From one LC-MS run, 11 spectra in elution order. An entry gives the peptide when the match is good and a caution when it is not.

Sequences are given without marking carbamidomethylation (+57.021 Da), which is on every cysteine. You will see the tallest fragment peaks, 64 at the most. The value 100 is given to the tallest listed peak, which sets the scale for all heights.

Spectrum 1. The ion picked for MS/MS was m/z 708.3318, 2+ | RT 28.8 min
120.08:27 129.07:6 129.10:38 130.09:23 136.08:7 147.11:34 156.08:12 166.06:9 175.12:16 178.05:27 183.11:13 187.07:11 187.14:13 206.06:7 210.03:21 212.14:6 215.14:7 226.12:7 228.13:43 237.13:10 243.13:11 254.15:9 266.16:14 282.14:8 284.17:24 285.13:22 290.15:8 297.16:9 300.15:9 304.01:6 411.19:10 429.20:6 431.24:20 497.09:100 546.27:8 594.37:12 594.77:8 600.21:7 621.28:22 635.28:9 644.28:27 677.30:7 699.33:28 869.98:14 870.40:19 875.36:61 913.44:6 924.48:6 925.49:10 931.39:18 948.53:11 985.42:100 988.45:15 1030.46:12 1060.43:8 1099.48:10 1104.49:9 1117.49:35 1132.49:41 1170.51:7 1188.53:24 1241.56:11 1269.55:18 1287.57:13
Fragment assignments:
* 120.08 = imm F
* 129.07 = b2
* 129.10 = y1-H2O
* 130.09 = y1-NH3
* 147.11 = y1
* 228.13 = b3
* 266.16 = y2-H2O
* 284.17 = y2
* 285.13 = int(FH)
* 431.24 = y3
* 546.27 = y4
* 594.77 = y10++
* 635.28 = b12++
* 699.33 = prec-H2O++
* 870.40 = b9
* 931.39 = y7
* 985.42 = b10
* 1030.46 = y8
* 1099.48 = y9-H2O
* 1104.49 = a11
* 1117.49 = y9
* 1132.49 = b11
* 1170.51 = y10-H2O
* 1188.53 = y10
* 1241.56 = a12
* 1269.55 = b12
Possible peptides: {"GAVASVTFDDFHK and a sodium ion in place of a proton (+21.982 Da), position not fixed by the fragments": 0.90}
Observed mass: 1414.649 Da

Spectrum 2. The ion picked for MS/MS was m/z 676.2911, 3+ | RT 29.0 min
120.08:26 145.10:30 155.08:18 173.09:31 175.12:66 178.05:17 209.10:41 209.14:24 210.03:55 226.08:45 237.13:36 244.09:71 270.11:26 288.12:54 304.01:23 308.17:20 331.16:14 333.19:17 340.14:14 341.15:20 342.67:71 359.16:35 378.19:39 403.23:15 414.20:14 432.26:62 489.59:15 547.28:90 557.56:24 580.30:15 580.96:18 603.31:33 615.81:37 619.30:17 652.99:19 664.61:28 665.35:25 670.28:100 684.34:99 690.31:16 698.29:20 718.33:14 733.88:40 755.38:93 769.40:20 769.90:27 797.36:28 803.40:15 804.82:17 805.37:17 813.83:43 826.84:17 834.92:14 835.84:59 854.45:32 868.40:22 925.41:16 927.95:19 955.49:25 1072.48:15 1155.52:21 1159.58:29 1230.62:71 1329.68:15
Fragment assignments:
* 175.12 = y1
* 226.08 = b2-H2O
* 244.09 = b2
* 341.15 = int(PEN)
* 403.23 = y3
* 557.56 = y15+++
* 603.31 = y5
* 670.28 = prec-H2O+++
* 718.33 = y6
* 805.37 = y7
* 826.84 = y15-H2O++
* 835.84 = y15++
Possible peptides: {"ENLPENVTASESDAEVER, carrying a calcium ion in place of two protons (+37.947 Da) at an undetermined site": 0.40, "something unlisted": 0.60}
Observed mass: 2025.851 Da

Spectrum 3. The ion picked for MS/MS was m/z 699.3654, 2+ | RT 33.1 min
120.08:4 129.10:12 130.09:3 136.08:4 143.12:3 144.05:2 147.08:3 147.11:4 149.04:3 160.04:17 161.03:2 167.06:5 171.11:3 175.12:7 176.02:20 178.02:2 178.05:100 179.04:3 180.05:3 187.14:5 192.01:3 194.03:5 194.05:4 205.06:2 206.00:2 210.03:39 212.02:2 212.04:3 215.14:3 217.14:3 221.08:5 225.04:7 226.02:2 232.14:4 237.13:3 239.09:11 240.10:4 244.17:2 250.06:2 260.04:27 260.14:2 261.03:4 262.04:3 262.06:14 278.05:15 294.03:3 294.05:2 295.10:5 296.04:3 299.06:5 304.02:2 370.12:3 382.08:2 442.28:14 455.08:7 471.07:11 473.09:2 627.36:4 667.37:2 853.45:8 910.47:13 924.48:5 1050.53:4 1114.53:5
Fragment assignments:
* 143.12 = a2
* 171.11 = b2
* 175.12 = y1
* 232.14 = y2
* 442.28 = y4
* 627.36 = y6
* 667.37 = prec-CH4SO++
* 853.45 = y8
* 910.47 = y9
* 1050.53 = y11-CH4SO
* 1114.53 = y11
Possible peptides: {"GLLGM[+15.9949]GPEGQPLGR": 0.90}
Formula: C59H100N18O19S; Bonds covered: 8 of 13; Observed mass: 1396.716 Da; Peptide ends: one end was not made by the enzyme; Residues the ladder does not order: G1-L2, G4-M5, P7-E8, G9-Q10, P11-L12

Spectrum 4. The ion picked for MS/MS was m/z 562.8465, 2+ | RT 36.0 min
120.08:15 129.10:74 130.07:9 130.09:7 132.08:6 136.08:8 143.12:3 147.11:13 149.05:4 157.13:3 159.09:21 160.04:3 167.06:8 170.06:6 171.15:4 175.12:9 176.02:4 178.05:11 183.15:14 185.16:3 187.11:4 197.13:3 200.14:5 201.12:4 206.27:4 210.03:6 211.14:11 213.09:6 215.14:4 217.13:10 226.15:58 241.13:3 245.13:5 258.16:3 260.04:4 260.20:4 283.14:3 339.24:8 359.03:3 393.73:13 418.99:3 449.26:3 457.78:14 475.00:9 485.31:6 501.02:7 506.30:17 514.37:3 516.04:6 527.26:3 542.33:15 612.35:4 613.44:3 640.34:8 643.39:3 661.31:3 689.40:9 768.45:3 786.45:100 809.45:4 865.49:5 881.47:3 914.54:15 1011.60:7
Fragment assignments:
* 120.08 = imm F
* 129.10 = y1-H2O
* 130.09 = y1-NH3
* 147.11 = y1
* 183.15 = a2
* 211.14 = b2
* 217.13 = int(PF-CO)
* 226.15 = int(PK)
* 245.13 = int(PF)
* 260.20 = y2
* 283.14 = int(GPQ)
* 339.24 = b3
* 393.73 = y7++
* 449.26 = y8-NH3++
* 457.78 = y8++
* 485.31 = y4
* 506.30 = y9++
* 527.26 = int(PFGPQ)
* 542.33 = y5
* 640.34 = int(PFGPQI)
* 689.40 = y6
* 786.45 = y7
* 865.49 = b8
* 914.54 = y8
* 1011.60 = y9
Possible peptides: {"IPKPFGPQIK": 0.99}
Formula: C55H89N13O12; Bonds covered: 8 of 9; Observed mass: 1123.678 Da; Peptide ends: one end was not made by the enzyme; Residues the ladder does not order: P7-Q8

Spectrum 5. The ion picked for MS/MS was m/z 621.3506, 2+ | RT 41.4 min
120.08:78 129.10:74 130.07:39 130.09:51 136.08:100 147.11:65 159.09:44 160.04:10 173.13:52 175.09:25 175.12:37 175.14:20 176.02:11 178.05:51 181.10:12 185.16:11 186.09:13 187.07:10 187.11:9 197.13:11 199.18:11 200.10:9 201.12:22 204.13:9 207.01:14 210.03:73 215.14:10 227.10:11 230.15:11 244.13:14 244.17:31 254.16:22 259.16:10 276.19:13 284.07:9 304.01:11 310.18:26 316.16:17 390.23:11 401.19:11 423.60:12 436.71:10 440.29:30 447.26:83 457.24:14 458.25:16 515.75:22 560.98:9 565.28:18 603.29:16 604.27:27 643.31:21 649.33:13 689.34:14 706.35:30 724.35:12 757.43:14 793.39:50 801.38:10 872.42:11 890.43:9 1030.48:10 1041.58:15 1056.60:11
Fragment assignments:
* 129.10 = y1-H2O
* 130.09 = y1-NH3
* 147.11 = y1
* 173.13 = a2
* 201.12 = b2
* 230.15 = a3
* 440.29 = y4
* 757.43 = y7
* 1041.58 = y10
Possible peptides: {"SIGNLMVSPPVK": 0.60, "something unlisted": 0.40}
Observed mass: 1240.687 Da

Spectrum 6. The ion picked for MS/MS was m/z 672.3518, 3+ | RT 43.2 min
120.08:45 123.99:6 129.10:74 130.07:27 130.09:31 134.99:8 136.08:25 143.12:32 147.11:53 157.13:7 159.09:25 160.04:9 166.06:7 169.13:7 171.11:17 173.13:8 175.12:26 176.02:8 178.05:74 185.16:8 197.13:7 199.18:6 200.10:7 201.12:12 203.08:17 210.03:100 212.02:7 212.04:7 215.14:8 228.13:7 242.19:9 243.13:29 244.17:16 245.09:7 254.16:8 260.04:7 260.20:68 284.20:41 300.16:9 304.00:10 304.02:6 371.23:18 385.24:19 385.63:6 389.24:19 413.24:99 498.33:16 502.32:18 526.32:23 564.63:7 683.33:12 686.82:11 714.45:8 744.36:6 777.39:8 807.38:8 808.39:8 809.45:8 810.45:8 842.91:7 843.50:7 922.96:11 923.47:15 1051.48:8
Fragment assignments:
* 120.08 = imm F
* 129.10 = y1-H2O
* 130.09 = y1-NH3
* 143.12 = a2
* 147.11 = y1
* 171.11 = b2
* 228.13 = b3
* 242.19 = y2-H2O
* 260.20 = y2
* 385.24 = y4-NH3
* 686.82 = b13++
* 714.45 = y7
* 777.39 = y14++
* 807.38 = b15++
* 842.91 = b16++
* 922.96 = y17++
* 923.47 = y17++ iso1
Possible peptides: {"AVGPHQFLGDQEAIQAAIK and a sodium ion in place of a proton (+21.982 Da), position not fixed by the fragments": 0.90}
Observed mass: 2014.034 Da

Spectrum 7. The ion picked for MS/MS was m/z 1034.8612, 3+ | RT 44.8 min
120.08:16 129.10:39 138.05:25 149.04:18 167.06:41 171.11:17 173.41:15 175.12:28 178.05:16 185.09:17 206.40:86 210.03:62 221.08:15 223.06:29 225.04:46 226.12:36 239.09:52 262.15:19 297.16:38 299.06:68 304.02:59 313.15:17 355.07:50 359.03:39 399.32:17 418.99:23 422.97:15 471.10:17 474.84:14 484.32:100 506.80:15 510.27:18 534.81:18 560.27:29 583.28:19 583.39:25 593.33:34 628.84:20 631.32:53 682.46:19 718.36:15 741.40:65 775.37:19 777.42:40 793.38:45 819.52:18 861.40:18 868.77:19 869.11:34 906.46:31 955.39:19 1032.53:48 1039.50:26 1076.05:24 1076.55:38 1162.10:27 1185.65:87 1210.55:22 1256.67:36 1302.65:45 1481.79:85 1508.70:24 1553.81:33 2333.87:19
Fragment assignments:
* 171.11 = b2
* 175.12 = y1
* 226.12 = int(APG)
* 297.16 = b4-H2O
* 313.15 = int(SPQ)
* 484.32 = y4
* 583.28 = int(PQSAQA)
* 583.39 = y5
* 593.33 = y11++
* 628.84 = y12++
* 682.46 = y6
* 741.40 = y14++
* 819.52 = y7
* 1032.53 = y20++
* 1039.50 = b12
* 1076.05 = y21++
* 1076.55 = y21++ iso1
* 1185.65 = y11
* 1256.67 = y12
* 1302.65 = y26++
* 1481.79 = y14
Possible peptides: {"VASGPSPGEGISPQSAQAPQAPGDN[-17.0265]HVVPVLR": 0.35, "something unlisted": 0.65}
Observed mass: 3101.562 Da

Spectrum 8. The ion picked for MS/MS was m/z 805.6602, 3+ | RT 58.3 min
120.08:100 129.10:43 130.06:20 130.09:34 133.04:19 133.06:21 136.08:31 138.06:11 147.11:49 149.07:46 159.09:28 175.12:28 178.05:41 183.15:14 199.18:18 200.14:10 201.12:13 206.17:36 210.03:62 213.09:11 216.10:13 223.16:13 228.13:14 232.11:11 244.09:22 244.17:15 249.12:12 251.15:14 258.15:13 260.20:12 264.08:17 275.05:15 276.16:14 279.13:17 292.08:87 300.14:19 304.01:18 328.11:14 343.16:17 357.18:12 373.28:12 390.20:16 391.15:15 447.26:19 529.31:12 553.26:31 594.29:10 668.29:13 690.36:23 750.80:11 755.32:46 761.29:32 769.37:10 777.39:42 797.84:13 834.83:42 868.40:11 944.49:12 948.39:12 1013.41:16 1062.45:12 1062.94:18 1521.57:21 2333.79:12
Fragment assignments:
* 120.08 = imm F
* 129.10 = y1-H2O
* 130.09 = y1-NH3
* 133.04 = imm C(cam)
* 136.08 = imm Y
* 147.11 = y1
* 200.14 = int(NI-CO)
* 201.12 = int(IS)
* 216.10 = int(EN-CO)
* 228.13 = int(NI)
* 244.09 = int(EN)
* 258.15 = y2-H2O
* 264.08 = a2
* 276.16 = y2
* 292.08 = b2
* 343.16 = int(VEN)
* 357.18 = int(ENI)
* 390.20 = y3
* 391.15 = b3
* 553.26 = y4
* 668.29 = y5
* 755.32 = y6
* 761.29 = y13++
* 834.83 = y14++
* 868.40 = y7
* 948.39 = y16++
* 1062.45 = y18++
* 1521.57 = y13
Possible peptides: {"MCVENIFPDDSGCISDYNEK with a sodium ion in place of a proton (+21.982 Da); the site is not settled": 0.90}
Observed mass: 2413.959 Da

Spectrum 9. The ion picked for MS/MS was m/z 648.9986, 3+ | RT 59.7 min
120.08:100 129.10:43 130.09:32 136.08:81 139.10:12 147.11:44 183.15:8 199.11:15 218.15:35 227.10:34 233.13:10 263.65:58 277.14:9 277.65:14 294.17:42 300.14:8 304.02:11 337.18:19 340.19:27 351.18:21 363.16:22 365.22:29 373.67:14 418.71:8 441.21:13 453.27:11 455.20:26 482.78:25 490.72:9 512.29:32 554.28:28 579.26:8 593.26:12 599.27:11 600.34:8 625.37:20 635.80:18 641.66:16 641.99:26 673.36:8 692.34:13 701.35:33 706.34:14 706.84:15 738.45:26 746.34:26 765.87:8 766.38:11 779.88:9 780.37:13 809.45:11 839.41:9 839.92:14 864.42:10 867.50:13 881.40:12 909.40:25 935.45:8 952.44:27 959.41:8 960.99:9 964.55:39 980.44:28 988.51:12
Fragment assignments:
* 129.10 = y1-H2O
* 130.09 = y1-NH3
* 147.11 = y1
* 218.15 = y2
* 337.18 = y7++
* 635.80 = b12++
* 673.36 = y7
* 988.51 = y10
Possible peptides: {"EAGRPLEMAVSEPEASAAK at M+2": 0.15, "RNEGISRSGPESSQAIEK": 0.10, "something unlisted": 0.75}
Observed mass: 1943.974 Da (M+2 peak)

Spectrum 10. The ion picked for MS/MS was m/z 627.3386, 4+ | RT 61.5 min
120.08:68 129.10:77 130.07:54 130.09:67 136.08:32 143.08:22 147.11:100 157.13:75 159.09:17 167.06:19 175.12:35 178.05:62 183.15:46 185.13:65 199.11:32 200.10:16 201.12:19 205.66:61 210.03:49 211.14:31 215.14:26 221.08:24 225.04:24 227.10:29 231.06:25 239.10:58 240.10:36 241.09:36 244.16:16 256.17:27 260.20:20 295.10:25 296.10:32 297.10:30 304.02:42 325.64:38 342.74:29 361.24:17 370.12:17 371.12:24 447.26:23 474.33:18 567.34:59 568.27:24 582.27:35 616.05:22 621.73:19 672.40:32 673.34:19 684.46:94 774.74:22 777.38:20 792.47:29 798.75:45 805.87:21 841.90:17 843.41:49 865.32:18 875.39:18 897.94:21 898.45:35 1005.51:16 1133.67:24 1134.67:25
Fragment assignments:
* 129.10 = y1-H2O
* 130.09 = y1-NH3
* 147.11 = y1
* 157.13 = a2
* 185.13 = b2
* 200.10 = int(AAG)
* 256.17 = b3
* 260.20 = y2
* 342.74 = y6++
* 361.24 = y3
* 474.33 = y4
* 567.34 = y10++
* 672.40 = y12++
* 684.46 = y6
* 774.74 = y22+++
* 1005.51 = y18++
* 1133.67 = y10
* 1134.67 = y10 iso1
Possible peptides: {"IAAAGLDVTSPEPLPTNHPLLTLK and a calcium ion in place of two protons (+37.947 Da), position not fixed by the fragments": 0.40, "something unlisted": 0.60}
Observed mass: 2505.325 Da

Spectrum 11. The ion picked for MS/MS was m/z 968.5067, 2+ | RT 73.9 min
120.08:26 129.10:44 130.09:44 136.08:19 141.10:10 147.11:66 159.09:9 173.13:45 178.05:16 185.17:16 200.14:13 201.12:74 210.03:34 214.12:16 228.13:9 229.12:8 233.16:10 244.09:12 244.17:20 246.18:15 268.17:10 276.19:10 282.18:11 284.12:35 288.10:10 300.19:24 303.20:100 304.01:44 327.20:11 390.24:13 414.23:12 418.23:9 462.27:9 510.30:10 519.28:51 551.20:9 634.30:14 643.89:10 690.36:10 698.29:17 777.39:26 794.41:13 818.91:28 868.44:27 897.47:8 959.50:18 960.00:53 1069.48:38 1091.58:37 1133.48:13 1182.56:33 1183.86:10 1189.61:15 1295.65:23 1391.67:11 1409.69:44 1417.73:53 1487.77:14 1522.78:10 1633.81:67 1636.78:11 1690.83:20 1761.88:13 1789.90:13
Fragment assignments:
* 129.10 = y1-H2O
* 130.09 = y1-NH3
* 147.11 = y1
* 173.13 = a2
* 200.14 = int(NL-CO)
* 201.12 = b2
* 214.12 = int(VN)
* 228.13 = int(NL)
* 229.12 = int(LD)
* 246.18 = y2
* 282.18 = b3-H2O
* 300.19 = b3
* 303.20 = y3
* 327.20 = int(LVN)
* 414.23 = b4
* 418.23 = y4
* 510.30 = b5-NH3
* 519.28 = y5
* 634.30 = y6
* 818.91 = y15++
* 868.44 = y16++
* 959.50 = prec-H2O++
* 960.00 = prec-NH3++
* 1069.48 = y10
* 1182.56 = y11
* 1189.61 = b11
* 1295.65 = y12
* 1391.67 = y13-H2O
* 1409.69 = y13
* 1417.73 = b13
* 1522.78 = y14
* 1633.81 = b15
* 1690.83 = b16
* 1789.90 = b17
Possible peptides: {"SLVNLNLLGNELDTDGVK with a sodium ion in place of a proton (+21.982 Da) (unlocalised)": 0.90}
Observed mass: 1934.999 Da

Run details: Source organism: Homo sapiens. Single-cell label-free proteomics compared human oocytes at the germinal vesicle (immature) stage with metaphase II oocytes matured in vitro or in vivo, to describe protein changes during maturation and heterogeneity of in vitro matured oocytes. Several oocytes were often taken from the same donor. Conditions of this sample: material: oocyte (single cell); time: germinal vesicle stage; treatment: none (immature). Peptides were generated by digestion with trypsin. Instrument: Q Exactive HF, HCD.